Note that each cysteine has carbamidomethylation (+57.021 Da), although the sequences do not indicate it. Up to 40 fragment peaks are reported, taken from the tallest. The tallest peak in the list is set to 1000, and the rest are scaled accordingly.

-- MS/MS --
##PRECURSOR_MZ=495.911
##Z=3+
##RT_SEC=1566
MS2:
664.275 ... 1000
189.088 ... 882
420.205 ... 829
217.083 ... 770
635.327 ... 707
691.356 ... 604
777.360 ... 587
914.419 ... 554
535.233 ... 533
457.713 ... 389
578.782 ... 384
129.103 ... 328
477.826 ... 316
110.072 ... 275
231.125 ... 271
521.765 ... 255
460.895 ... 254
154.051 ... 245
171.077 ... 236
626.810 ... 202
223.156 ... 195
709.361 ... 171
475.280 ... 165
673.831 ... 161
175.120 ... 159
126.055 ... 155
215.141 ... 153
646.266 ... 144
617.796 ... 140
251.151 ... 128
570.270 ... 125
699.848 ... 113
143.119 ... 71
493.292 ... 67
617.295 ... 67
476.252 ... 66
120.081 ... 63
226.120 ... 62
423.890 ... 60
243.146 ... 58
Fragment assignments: 175.120 (y1+ +R) | 420.205 (y4+ +GMG) | 535.233 (y5+ +D) | 664.275 (y6+ +E) | 777.360 (y7+ +I) | 914.419 (y8+ +H) | 457.713 (y8++) | 521.765 (y9++ +K) | 578.782 (y10++ +N) | 635.327 (y11++ +L) | 699.848 (y12++ +E) | 217.083 (b2+ +SE) | 709.361 (b6+) | 476.252 (b8++ +IE) | 646.266 (y6-H2O+) | 570.270 (y10-NH3++) | 626.810 (y11-NH3++) | 691.356 (b6-H2O+) | 189.088 (a2+) | 223.156 (internal HI-CO) | 243.146 (internal NK) | 251.151 (internal HI) | 493.292 (internal LNKH) | 110.072 (imm(H))
Leading candidate: SELNKHIEDGMGR
Match confidence: 99%
Could also be: none found
Modifications: none | Chemical formula: C60H100N20O22S | Monoisotopic mass: 1484.7042 Da | Intensity explained: 77% | Protein match: Mitofusin-1 (MFN1, Q8IWA4) | Protein's organism: Homo sapiens | Precursor neutral mass: 1484.711 Da

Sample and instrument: The sample is from Homo sapiens. The protein sample was treated with trypsin for digestion. Fragmentation mode: HCD.